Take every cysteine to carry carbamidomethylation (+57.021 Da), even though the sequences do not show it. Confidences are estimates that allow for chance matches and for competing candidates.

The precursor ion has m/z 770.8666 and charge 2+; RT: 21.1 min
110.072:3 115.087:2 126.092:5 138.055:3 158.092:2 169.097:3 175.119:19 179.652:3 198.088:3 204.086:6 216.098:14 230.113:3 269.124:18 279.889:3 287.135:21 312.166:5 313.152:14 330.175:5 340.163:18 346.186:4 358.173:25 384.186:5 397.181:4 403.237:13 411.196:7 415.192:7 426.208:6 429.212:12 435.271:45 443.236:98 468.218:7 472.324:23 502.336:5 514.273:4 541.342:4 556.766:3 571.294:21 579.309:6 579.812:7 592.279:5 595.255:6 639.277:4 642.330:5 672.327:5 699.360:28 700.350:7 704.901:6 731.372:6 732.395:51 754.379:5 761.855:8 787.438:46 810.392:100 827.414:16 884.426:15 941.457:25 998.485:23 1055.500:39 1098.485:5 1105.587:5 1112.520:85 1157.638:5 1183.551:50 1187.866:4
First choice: AASGAAGGGGGGAGAGAPGGGR [99%]
Modifications: none
Elemental formula: C59H97N25O24
Theoretical neutral mass: 1539.7138 Da
Precursor error: +3.1 ppm
From protein: Integrator complex subunit 3 (INTS3, Q68E01)
Protein's organism: Homo sapiens
Precursor neutral mass: 1539.719 Da
Peaks accounted for: a2 115.087 | y1-NH3 158.092 | internal AP 169.097 | y1 175.119 | internal ASG-H2O 198.088 | internal ASG 216.098 | b3 230.113 | b4-H2O 269.124 | b4 287.135 | a5 330.175 | b5-H2O 340.163 | y4 346.186 | b5 358.173 | b6-H2O 411.196 | y5-NH3 426.208 | b6 429.212 | y5 443.236 | b7-H2O 468.218 | y6 514.273 | y16++ 556.766 | y7 571.294 | y17++ 592.279 | b10-H2O 639.277 | y8 642.330 | y9 699.360 | p-H2O++ 761.855 | y11-NH3 810.392 | y11 827.414 | y12 884.426 | y13 941.457 | y14 998.485 | y15 1055.500 | b17 1098.485 | y16 1112.520 | y17 1183.551

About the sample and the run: Biological source: Homo sapiens. Experimental condition: material: peripheral blood mononuclear cell nuclear extract; treatment: none (nuclear proteome); extract: nuclear extract, FASP digest; method: label-free, SAX fractionation; fraction: SAX pH 11. Precursors were fragmented using HCD.